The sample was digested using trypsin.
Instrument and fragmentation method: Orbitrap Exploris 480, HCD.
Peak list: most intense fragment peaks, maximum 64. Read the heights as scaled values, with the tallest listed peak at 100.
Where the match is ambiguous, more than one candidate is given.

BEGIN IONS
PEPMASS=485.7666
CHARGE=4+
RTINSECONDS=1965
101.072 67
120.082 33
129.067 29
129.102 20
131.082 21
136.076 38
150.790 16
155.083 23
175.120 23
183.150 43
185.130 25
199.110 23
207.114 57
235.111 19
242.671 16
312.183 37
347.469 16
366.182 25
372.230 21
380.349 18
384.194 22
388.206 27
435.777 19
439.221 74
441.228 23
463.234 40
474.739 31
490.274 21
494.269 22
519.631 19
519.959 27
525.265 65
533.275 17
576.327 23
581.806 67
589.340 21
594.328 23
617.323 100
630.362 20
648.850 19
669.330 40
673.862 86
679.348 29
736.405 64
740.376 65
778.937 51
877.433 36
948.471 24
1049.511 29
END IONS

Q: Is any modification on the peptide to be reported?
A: Modifications to report: none.

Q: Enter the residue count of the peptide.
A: Residues: 19.

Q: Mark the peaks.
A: 175.120 (y1), 312.183 (y2), 441.228 (y3), 669.330 (y5), 740.376 (y6), 877.433 (y7), 439.221 (y7++), 948.471 (y8), 474.739 (y8++), 1049.511 (y9), 525.265 (y9++), 581.806 (y10++), 388.206 (y10+++), 617.323 (y11++), 673.862 (y12++), 778.937 (y14++), 519.631 (y14+++), 129.067 (b2), 384.194 (b5), 594.328 (b7), 366.182 (b5-H2O), 463.234 (b6-H2O), 101.072 (a2), 155.083 (int. GP), 185.130 (int. LA), 199.110 (int. PT)

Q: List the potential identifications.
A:
1. GAGPTPILALTAHALDEHR | 99%

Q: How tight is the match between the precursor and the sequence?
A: The m/z should be 485.7642 in theory, so the error is +5.0 ppm.